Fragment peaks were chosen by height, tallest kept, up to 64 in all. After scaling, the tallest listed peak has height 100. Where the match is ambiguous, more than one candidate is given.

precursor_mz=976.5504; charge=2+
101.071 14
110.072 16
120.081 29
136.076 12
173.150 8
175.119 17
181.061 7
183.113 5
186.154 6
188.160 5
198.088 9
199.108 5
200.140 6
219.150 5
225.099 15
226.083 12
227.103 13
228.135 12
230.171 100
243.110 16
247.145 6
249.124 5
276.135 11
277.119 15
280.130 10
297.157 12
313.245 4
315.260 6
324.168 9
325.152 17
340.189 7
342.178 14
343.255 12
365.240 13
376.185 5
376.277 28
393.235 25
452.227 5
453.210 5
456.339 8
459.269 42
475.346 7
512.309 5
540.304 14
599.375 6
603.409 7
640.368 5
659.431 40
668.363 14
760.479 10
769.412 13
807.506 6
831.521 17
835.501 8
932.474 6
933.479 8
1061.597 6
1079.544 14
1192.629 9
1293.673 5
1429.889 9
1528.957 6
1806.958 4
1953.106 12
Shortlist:
  [TMT6plex]-YFQTYFLTPSVK[TMT6plex] (firm)
Mods: a TMT 6/10/11-plex tag on the N-terminus and a TMT 6/10/11-plex tag on K12 | Chemical formula: C90[13C]8H144N16[15N]2O23 | Precursor error: +0.1 ppm | Matched intensity: 45% | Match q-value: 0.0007 | Protein: Guanine nucleotide-binding protein-like 1 (GNL1, P36915) | Residues: 397-408 | Residues whose order the peaks leave open: P9-S10
Peak identities: 101.071 [imm(Q)], 120.081 [imm(F)], 136.076 [imm(Y)], 230.171 [tag ion], 365.240 [a1], 376.277 [y1], 393.235 [b1], 475.346 [y2], 512.309 [a2], 540.304 [b2], 640.368 [a3], 659.431 [y4], 668.363 [b3], 760.479 [y5], 769.412 [b4], 932.474 [b5], 1079.544 [b6], 1192.629 [b7], 1293.673 [b8]

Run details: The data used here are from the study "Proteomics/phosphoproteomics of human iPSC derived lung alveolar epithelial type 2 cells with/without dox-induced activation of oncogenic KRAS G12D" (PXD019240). Organism(s): Homo sapiens. The sample was digested using trypsin. The experiment used Q Exactive HF-X as its mass spectrometer. Where isotope peaks gave a fragment's charge, it was converted to its singly charged m/z.